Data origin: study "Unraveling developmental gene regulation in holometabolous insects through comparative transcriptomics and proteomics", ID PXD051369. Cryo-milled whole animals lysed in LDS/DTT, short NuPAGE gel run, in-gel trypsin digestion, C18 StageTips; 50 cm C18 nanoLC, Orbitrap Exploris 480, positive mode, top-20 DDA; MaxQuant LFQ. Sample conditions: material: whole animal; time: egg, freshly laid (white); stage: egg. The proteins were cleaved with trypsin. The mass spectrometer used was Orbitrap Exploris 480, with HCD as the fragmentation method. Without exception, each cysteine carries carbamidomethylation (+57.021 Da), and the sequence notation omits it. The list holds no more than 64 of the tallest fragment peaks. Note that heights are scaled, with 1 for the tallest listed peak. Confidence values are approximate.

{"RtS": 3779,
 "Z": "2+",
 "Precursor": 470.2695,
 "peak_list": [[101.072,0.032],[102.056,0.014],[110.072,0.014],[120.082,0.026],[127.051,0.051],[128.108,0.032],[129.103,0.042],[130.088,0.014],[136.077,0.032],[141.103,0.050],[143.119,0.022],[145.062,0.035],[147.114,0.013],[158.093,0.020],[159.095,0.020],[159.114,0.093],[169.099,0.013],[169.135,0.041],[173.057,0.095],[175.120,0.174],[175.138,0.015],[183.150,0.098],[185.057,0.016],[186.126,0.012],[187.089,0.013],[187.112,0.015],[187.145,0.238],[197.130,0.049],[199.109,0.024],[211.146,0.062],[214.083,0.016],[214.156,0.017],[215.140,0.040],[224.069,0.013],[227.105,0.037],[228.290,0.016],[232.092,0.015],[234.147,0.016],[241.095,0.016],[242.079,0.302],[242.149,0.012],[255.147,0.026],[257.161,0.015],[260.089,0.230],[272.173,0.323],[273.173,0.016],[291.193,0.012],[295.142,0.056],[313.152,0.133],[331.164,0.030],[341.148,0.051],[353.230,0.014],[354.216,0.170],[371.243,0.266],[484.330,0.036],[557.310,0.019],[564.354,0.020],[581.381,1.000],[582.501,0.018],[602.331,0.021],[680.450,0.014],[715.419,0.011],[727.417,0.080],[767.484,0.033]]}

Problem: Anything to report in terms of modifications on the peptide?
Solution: No.

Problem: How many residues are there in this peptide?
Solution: The peptide is 9 residues long.

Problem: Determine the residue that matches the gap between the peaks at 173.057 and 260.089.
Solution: Here the gap is 87.032, a match for serine (S) with its residue mass of 87.032.

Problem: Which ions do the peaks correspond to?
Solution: 145.062: a2, 158.093: y1-NH3, 169.135: VP-CO internal, 173.057: b2, 175.120: y1, 183.150: PI-CO internal, 197.130: VP internal, 211.146: PI internal, 232.092: a3, 242.079: b3-H2O, 257.161: y2-NH3, 260.089: b3, 291.193: y5^2, 341.148: b4-H2O, 353.230: y3-H2O, 354.216: y3-NH3, 371.243: y3, 484.330: y4, 564.354: y5-NH3, 581.381: y5, 680.450: y6, 767.484: y7

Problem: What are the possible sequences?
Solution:
1. GDSVPIPVR (almost certain)

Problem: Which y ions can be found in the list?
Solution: y1, y3, y4, y5, y6 and y7.

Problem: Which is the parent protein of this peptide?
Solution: Counting factor associated protein D (A0A8R2HQW9), residues 181 to 189 (other genes whose proteins hold it: 1).

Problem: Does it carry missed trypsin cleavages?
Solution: Zero missed sites.

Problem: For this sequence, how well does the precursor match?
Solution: +6.3 ppm, based on a calculated m/z of 470.2665.